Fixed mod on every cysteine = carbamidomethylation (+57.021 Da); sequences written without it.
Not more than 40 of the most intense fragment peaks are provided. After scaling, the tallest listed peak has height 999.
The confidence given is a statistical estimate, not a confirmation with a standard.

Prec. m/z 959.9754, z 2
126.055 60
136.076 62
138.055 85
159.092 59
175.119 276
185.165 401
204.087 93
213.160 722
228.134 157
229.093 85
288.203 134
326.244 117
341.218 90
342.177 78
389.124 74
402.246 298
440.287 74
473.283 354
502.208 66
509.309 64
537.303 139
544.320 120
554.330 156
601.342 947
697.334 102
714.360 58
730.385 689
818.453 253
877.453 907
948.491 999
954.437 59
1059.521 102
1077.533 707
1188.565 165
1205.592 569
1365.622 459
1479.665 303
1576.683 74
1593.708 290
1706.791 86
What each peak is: 175.119 (y1), 288.203 (y2), 402.246 (y3), 473.283 (y4), 544.320 (y5), 601.342 (y6), 730.385 (y7), 877.453 (y8), 948.491 (y9), 1077.533 (y10), 1205.592 (y11), 1365.622 (y12), 1479.665 (y13), 1593.708 (y14), 1706.791 (y15), 213.160 (b2), 326.244 (b3), 440.287 (b4), 554.330 (b5), 714.360 (b6), 1059.521 (y10-18), 1188.565 (y11-17), 1576.683 (y14-17), 537.303 (b5-17), 697.334 (b6-17), 954.437 (b8-17), 185.165 (a2), 228.134 (int. LN), 229.093 (int. NN), 341.218 (int. LLN), 342.177 (int. LNN), 389.124 (int. NNC), 502.208 (int. LNNC)
Best candidate: VLLNNCQEAFEGAANLR
Reliability: 0.70
Next best: VILNNCQEAFEGAANLR [0.25]

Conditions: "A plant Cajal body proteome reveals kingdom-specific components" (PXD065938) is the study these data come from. The origin of the sample is Nicotiana benthamiana. The sample: material: leaf; extract: streptavidin-enriched biotinylated proteins; treatment: biotin labelling; method: Q Exactive HF, top7; pooled peak list. Enzyme: trypsin. Fragments with a clear isotope pattern were recalculated as singly charged ions.